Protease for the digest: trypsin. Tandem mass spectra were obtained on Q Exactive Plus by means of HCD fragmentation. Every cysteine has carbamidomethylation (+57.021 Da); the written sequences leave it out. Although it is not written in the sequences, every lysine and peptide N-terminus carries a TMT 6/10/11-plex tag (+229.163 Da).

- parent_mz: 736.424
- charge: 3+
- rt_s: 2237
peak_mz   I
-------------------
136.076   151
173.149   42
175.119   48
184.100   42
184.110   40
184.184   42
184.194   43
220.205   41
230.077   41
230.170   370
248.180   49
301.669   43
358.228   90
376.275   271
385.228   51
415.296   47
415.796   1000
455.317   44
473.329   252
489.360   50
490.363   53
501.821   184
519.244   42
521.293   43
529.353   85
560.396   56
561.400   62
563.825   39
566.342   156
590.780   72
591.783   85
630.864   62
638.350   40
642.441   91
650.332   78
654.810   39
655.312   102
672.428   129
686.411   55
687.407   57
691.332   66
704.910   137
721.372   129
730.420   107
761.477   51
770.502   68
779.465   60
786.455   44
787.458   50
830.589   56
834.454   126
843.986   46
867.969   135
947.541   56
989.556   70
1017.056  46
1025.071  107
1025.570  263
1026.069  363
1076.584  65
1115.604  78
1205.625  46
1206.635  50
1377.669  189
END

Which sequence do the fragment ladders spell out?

Precursor neutral mass is 2206.250 Da (m/z 736.424, charge state 3+).

y series, reading in from the C-terminus, initial value water plus a proton (19.018):
y1 376.275: +357.257 = K(+229.16)
y2 473.329: +97.054 = P
y3 830.589: +357.260 = K(+229.16)
MH+ exceeds the last y ion by 1376.67, corresponding to unidentified residues

The b series is read from the N-terminus and starts from a proton (1.007):
b(n) 358.228: +357.221 = a mass that would fit Q, or A + G, after taking off the terminal +229.16
b(n) 521.293: +163.065 = Y
b(n) 650.332: +129.039 = E
b(n) 721.372: +71.040 = A
b(n) 834.454: +113.082 = L/I
b(n) 947.541: +113.087 = L/I
b(n) 1076.584: +129.043 = E
b(n) 1205.625: +129.041 = E
b(n) 1377.669: +172.044 = a mass that would fit D + G
Step from the final b ion to the whole peptide (MH+ - H2O): 811.58 = unidentified residues

Together the steps give [357.221]YEALLEE[172.044]KPK, with each open stretch written as its mass. Read L as L or I.

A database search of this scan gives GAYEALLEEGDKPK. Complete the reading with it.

- [TMT6plex]-GA: calculated 357.222, observed 357.221
- GD: calculated 172.048, observed 172.044
Peptide mass: 2206.245 Da (calculated).

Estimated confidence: 0.99
Marked peaks: 415.796 y3++, 230.170 cleaved tag, 376.275 y1+, 473.329 y2+, 1377.669 b11+, 501.821 y5++, 566.342 y6++, 136.076 immonium Y, 867.969 b12++, 721.372 b5+, 834.454 b6+, 730.420 p-H2O+++, 358.228 b2+, 650.332 b4+, 1076.584 b8+, 630.864 y7++, 779.465 y10++, 687.407 y8++, 830.589 y3+, 947.541 b7+, 1206.635 b9+ M+1, 1205.625 b9+, 843.986 y11++, 455.317 y2-H2O+, 521.293 b3+